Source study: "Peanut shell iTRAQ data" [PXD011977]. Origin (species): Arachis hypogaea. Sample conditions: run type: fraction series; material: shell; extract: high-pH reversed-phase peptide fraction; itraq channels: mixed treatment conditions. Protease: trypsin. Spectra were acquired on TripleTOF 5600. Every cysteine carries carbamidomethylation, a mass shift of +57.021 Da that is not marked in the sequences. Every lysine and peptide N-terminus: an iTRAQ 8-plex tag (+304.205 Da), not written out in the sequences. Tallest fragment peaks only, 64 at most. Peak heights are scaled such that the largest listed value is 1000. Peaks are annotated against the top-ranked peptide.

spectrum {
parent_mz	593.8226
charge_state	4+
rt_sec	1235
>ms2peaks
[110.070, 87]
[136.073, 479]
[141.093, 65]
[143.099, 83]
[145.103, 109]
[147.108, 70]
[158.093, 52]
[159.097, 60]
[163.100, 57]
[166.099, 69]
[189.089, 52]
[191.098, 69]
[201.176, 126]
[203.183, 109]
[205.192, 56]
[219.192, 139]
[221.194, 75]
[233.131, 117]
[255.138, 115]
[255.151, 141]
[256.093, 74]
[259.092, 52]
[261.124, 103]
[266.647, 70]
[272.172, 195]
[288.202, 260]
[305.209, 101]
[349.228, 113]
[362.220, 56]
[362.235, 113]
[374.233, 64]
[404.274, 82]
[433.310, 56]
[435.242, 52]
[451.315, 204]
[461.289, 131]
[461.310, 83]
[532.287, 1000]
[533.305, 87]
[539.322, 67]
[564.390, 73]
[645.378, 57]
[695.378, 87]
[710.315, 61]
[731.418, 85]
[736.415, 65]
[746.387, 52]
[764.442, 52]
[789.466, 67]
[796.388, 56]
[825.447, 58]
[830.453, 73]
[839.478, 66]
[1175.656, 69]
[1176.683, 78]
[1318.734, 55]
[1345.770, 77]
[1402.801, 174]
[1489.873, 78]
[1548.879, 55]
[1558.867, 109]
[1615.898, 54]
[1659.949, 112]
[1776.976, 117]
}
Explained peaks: y2 +PR 272.17 | y3 +Y 435.24 | y4 +P 532.29 | y4++ 266.65 | y6 +TY 796.39 | b1 +G 362.24 | b2 +V 461.31 | b10 1345.77 | b11 +G 1402.80 | b14++ +SST 839.48 | y1-NH3 158.09 | b12-H2O++ 736.42 | b13-H2O 1558.87 | b14-H2O++ 830.45 | a2 433.31 | imm(Y) 136.07
Peptide call: GVQYARPVLGGSSTYPYPR (confidence 0.99)
Modified residues: only the fixed ones
Chemical formula: C101[13C]7H166N29[15N]O30
Calculated monoisotopic mass: 2371.2591 Da
Cleavages seen: 9 of 18
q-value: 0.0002